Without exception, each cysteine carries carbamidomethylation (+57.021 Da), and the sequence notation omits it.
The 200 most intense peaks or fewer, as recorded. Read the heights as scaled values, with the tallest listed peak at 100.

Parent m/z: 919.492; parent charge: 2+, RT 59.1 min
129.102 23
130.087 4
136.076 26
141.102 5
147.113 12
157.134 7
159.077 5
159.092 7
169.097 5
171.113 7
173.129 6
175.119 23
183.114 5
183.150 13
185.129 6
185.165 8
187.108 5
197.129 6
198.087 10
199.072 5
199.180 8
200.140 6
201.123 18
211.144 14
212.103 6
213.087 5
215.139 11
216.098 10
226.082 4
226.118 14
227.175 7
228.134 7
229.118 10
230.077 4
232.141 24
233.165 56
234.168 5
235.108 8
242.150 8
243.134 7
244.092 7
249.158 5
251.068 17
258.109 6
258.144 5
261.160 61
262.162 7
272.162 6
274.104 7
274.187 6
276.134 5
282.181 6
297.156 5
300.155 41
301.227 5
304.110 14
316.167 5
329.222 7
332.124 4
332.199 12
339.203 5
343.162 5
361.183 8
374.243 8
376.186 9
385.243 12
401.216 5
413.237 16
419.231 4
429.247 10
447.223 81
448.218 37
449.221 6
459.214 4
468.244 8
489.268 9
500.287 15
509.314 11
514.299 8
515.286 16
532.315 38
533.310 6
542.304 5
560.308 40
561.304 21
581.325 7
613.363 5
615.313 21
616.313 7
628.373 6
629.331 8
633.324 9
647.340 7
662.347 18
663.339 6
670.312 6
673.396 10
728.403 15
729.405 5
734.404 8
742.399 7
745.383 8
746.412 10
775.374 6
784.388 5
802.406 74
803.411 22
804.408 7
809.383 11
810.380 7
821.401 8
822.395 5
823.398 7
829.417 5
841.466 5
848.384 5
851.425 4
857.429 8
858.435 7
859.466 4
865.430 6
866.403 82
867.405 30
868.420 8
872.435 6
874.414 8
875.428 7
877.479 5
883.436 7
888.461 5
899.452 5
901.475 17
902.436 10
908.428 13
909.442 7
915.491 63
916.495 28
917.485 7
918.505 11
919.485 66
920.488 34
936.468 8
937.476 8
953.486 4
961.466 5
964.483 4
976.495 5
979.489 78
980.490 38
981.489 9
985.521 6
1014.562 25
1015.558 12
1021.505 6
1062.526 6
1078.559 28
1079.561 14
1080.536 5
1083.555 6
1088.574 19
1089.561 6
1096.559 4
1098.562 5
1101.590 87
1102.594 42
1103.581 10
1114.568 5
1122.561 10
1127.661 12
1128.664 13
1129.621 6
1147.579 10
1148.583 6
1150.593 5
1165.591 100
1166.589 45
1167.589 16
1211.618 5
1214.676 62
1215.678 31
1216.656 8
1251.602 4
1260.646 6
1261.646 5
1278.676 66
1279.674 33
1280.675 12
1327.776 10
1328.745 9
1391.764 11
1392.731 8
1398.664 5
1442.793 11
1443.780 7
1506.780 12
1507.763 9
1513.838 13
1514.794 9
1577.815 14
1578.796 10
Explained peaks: y11 at 1165.591 | y11-CH4SO at 1101.590 | y8 at 866.403 | b4 at 447.223 | y9 at 979.489 | y8-CH4SO at 802.406 | y12 at 1278.676 | p++ at 919.485 | y9-CH4SO at 915.491 | y12-CH4SO at 1214.676 | b2 at 261.160 | a2 at 233.165 | y11 13C at 1166.589 | y11-CH4SO 13C at 1102.594 | LAD internal at 300.155 | b5 at 560.308 | a5 at 532.315 | y9 13C at 980.490 | y4 at 448.218 | y12 13C at 1279.674 | y12-CH4SO 13C at 1215.678 | y8 13C at 867.405 | y9-CH4SO 13C at 916.495 | y10 at 1078.559 | y10-CH4SO at 1014.562 | y2 at 232.141 | y1 at 175.119 | y8-CH4SO 13C at 803.411 | y5 at 561.304 | IS internal at 201.123 | y6 at 662.347 | LADI internal at 413.237 | y11 13C2 at 1167.589 | y10 13C at 1079.561 | y15 at 1577.815 | b3 at 332.199 | y10-CH4SO 13C at 1015.558 | y12 13C2 at 1280.675 | y14 at 1506.780 | y7 at 809.383 | y13 at 1391.764 | TI internal at 215.139 | y14-CH4SO at 1442.793 | b6 at 673.396 | y11-H2O at 1147.579 | DI internal at 229.118 | y9 13C2 at 981.489 | II-CO internal at 199.180 | y14-NH3++ at 745.383 | y3 at 361.183 | y8-CH4SO 13C2 at 804.408 | SEG internal at 274.104 | b2 13C at 262.162 | LA-CO internal at 157.134 | II internal at 227.175 | y7 13C at 810.380 | LG internal at 171.113 | y4 13C at 449.221 | IS-CO internal at 173.129 | LA internal at 185.129 | y11-H2O 13C at 1148.583 | TI-H2O internal at 197.129 | b5-H2O at 542.304 | IS-H2O internal at 183.114 | SV-H2O internal at 169.097 | a2 13C at 234.168 | y9-H2O at 961.466 | y8-H2O at 848.384 | SV internal at 187.108 | a4 at 419.231
ID: FLADIISVLGM(ox)TISEGR (near certain)
Elemental formula: C81H136N20O26S | Bonds covered: 15 of 16 | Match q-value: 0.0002 | Neutral mass: 1836.969 Da

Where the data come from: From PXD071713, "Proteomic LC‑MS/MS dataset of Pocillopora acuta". The origin of the sample is Pocillopora acuta. The sample: material: whole larvae (pool of 10); time: stage 4 settler. Digestion enzyme: trypsin. Recorded with HCD fragmentation (instrument: Q Exactive HF).